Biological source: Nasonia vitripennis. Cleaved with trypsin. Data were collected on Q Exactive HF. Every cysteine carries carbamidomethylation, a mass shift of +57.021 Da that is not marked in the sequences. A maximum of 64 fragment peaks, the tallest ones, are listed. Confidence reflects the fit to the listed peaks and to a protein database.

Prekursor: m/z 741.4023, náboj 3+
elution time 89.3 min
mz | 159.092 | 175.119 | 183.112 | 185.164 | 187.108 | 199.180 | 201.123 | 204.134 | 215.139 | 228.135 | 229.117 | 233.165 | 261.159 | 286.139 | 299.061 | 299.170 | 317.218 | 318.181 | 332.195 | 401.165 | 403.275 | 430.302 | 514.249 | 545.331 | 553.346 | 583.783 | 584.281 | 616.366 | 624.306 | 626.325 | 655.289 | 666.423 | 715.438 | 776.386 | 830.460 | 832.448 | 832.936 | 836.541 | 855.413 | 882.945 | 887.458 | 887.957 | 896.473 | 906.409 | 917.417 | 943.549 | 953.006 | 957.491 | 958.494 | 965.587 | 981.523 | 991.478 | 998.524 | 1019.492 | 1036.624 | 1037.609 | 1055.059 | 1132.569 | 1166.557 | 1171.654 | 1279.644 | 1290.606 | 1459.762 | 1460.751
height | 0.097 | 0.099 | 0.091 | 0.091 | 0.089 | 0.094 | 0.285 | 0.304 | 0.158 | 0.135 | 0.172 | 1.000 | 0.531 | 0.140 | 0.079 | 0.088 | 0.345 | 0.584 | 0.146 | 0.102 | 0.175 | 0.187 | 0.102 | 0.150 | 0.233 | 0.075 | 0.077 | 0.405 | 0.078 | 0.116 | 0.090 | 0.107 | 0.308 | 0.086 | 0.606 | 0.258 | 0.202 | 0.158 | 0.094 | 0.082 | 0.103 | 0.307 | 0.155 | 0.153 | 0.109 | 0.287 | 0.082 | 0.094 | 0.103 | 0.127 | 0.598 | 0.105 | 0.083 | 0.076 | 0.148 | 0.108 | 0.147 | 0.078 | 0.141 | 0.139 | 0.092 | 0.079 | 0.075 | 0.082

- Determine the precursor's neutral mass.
  2221.185 Da, from (m/z − 1.00728) × 3.

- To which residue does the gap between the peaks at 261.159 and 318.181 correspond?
  Peak-to-peak difference 57.022; matches glycine (G), residue mass 57.021.

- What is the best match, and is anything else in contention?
  LFGIQGFCKDLLDVADILGK
ID confidence: very high, 99%

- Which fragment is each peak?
  y2-17 187.11, int(DL-28) 201.12, y2 204.13, int(DL) 229.12, a2 233.17, b2 261.16, int(DVA) 286.14, int(GIQ) 299.17, y3 317.22, b3 318.18, int(DVAD) 401.17, y4 430.30, y5 545.33, b10^2 583.78, b10^2+i 584.28, y6 616.37, y7 715.44, y8 830.46, y15^2 832.45, y16-18^2 887.46, b16-18^2 887.96, y16^2 896.47, b8-17 906.41, y9 943.55, y17^2 953.01, y18^2 981.52, y19^2 1055.06, b10 1166.56, y11 1171.65, b11 1279.64, y13 1459.76

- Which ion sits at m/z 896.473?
  The ion at m/z 896.473 is y16^2, corresponding to the last 16 residues (QGFCKDLLDVADILGK), charge 2+.

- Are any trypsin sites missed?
  Missed sites: 1, after K9.

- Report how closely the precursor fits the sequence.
  Theoretical m/z 741.4012; mass error +1.5 ppm.